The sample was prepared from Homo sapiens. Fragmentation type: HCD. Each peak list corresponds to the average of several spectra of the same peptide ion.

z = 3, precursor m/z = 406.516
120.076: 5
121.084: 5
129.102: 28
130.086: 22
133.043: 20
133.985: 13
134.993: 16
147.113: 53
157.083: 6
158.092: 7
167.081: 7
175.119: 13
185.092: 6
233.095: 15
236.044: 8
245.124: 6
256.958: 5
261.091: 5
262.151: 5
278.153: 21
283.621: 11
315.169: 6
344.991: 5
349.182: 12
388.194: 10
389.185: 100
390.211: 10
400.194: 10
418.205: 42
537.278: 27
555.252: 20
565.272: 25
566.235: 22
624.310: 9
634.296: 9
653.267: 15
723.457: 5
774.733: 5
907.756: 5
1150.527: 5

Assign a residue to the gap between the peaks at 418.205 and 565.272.
The distance between the peaks is 147.067, which fits the residue mass of phenylalanine (F), 147.068.

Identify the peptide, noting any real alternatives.
#1 RSSSFSC[Carbamidomethyl]GSSR - very strong

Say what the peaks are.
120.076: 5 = ?
121.084: 5 = ?
129.102: 28 = ?
130.086: 22 = ?
133.043: 20 = imm. C(cam)
133.985: 13 = ?
134.993: 16 = ?
147.113: 53 = ?
157.083: 6 = b3-H2O 2+
158.092: 7 = y1-NH3
167.081: 7 = ?
175.119: 13 = y1
185.092: 6 = ?
233.095: 15 = ?
236.044: 8 = ?
245.124: 6 = y2-NH3
256.958: 5 = ?
261.091: 5 = ?
262.151: 5 = y2
278.153: 21 = ?
283.621: 11 = y5 2+
315.169: 6 = ?
344.991: 5 = ?
349.182: 12 = y3
388.194: 10 = y4-H2O
389.185: 100 = ?
390.211: 10 = a4
400.194: 10 = b4-H2O
418.205: 42 = b4
537.278: 27 = a5
555.252: 20 = ?
565.272: 25 = b5
566.235: 22 = y5
624.310: 9 = ?
634.296: 9 = b6-H2O
653.267: 15 = y6
723.457: 5 = ?
774.733: 5 = ?
907.756: 5 = ?
1150.527: 5 = ?

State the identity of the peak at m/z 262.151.
Ion: y2. m/z: 262.151. Corresponds to the last 2 residues (SR), charge 1+.

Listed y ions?
y1, y2, y3, y5 and y6.